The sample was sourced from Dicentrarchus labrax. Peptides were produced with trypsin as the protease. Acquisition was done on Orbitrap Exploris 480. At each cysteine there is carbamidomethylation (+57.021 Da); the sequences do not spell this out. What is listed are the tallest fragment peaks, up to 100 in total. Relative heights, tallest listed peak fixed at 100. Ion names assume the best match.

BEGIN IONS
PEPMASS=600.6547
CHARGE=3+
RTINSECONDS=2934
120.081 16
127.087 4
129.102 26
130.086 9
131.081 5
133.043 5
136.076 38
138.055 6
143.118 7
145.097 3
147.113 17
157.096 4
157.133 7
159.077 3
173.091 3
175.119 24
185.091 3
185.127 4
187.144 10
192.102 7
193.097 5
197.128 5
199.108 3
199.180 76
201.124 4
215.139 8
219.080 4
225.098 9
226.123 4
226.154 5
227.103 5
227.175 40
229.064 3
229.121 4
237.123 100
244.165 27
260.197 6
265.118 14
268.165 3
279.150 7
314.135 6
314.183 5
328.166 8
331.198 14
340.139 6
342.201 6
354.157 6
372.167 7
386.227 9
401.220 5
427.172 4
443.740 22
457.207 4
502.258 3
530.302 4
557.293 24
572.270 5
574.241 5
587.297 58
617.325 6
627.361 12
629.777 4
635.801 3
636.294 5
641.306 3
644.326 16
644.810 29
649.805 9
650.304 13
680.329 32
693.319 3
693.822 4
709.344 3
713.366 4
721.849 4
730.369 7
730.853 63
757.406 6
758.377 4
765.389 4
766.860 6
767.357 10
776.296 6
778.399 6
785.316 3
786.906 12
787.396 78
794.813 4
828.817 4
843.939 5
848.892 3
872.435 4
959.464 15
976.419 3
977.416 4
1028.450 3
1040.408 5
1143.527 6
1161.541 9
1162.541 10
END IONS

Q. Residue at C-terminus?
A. Arginine, R.

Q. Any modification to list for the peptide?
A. Yes, list deamidation on N6.

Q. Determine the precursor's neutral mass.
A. With 1.00728 as the proton mass, (m/z − 1.00728) × 3 = 1798.942 Da.

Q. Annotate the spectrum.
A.
y1: 175.12
y4: 502.26
y6^2: 386.23
y7^2: 443.74
y10^2: 587.30
y11^2: 644.81
y12^2: 680.33
y13^2: 730.85
y14^2: 787.40
y15^2: 843.94
b2: 227.18
y11-18^2: 635.80
y11-17^2: 636.29
y13-18^2: 721.85
a2: 199.18
int. TA-28: 145.10
int. TA: 173.09
int. IT-28: 187.14
int. IT-18: 197.13
int. TP: 199.11
int. IT: 215.14
int. PE: 227.10

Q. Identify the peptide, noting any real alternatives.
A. LIITAN(+0.98)TADDRITPER
Match probability: 0.99
Alternatives: none

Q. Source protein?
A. Complement C3 (LOC127354389, A0A8C4HN87), residues 420 to 435.